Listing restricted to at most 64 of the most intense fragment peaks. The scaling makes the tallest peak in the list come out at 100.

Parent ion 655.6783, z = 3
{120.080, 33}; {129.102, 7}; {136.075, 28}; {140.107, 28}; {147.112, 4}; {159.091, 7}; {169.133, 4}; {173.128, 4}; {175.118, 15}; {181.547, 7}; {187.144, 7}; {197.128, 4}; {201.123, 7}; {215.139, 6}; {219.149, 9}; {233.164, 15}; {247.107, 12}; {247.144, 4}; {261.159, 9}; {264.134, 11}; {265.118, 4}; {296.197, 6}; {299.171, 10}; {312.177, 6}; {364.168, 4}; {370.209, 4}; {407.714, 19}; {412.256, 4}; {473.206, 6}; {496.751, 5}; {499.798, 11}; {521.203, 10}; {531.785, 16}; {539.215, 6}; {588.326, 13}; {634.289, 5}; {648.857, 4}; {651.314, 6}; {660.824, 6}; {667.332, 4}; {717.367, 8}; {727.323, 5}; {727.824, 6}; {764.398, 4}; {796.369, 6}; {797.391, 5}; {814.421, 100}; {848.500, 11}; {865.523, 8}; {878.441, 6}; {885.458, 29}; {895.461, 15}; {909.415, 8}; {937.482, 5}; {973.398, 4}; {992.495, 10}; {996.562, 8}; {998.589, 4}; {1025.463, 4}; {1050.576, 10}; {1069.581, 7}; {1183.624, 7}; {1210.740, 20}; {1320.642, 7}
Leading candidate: QYYTLLNK[+56.0262]APEYLHR
Confidence: 0.90
Modified residues: propionylation on K8
Theoretical neutral mass: 1964.0156 Da
Precursor mass error: -1.3 ppm
Bonds covered: 9 of 14
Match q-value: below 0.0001
Protein match: Ras GTPase-activating protein-binding protein 2 (G3BP2, Q9UN86)
Protein positions: 18-32
Species: Homo sapiens
Residues the ladder does not order: Q1-L5, Y12-L13
What each peak is: y1 (175.118); y2 (312.177); y4 (588.326); y5 (717.367); y6 (814.421); y6++ (407.714); y7 (885.458); y8 (1069.581); y9 (1183.624); y10++ (648.857); y6-NH3 (797.391); b4-NH3 (539.215); b5-H2O (651.314); b6-H2O (764.398); b7-H2O (878.441); b8-H2O++ (531.785); a2 (264.134); internal TL-CO (187.144); internal TL-H2O (197.128); internal TL (215.139); internal YT-H2O (247.107); internal YT (265.118); internal NK[+56.0262] (299.171); internal NK[+56.0262]A (370.209); internal LNK[+56.0262] (412.256); immonium Y (136.075)

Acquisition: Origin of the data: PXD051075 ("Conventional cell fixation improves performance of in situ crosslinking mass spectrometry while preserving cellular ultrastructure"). Species in the dataset: Escherichia coli and Homo sapiens. Sample conditions: strain: A549; material: cells; treatment: 4% formaldehyde fixation; dose: 1 mM labeling reagent; time: 30 min labeling; medium: Ham's F-12K with 10% FBS. The proteins had been digested by trypsin. Peptides were fragmented with HCD and the spectra were recorded on Orbitrap Eclipse.